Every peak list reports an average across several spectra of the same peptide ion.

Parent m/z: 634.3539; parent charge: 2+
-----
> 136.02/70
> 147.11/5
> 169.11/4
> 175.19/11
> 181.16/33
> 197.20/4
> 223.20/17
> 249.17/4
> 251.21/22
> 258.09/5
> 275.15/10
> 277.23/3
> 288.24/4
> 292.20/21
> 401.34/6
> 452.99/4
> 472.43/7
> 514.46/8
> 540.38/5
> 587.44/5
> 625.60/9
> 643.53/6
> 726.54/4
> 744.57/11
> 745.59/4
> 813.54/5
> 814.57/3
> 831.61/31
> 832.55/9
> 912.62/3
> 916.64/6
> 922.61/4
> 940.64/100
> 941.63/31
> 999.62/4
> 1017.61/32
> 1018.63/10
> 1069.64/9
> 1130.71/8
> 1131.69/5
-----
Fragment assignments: y1 (175.19) | y2 (288.24) | y3 (401.34) | y4 (472.43) | y5 (587.44) | y8 (916.64) | y9 (1017.61) | y10 (1130.71) | b2 (251.21) | y9-H2O (999.62) | a2 (223.20) | parent-H2O²⁺ (625.60) | y9 13C (1018.63) | y10 13C (1131.69)
Top candidate: HLTTLDDALIR
Assignment confidence: 99%
Competing matches: none
Modifications: none
Elemental formula: C55H94N16O18
Monoisotopic mass: 1266.6932 Da
Backbone bonds with an ion: 8 of 10
Order not shown by the fragments: T4-D6

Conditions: Origin (species): Zea mays. Fragmentation mode: HCD. Expect fragment mass errors of up to 0.5 m/z.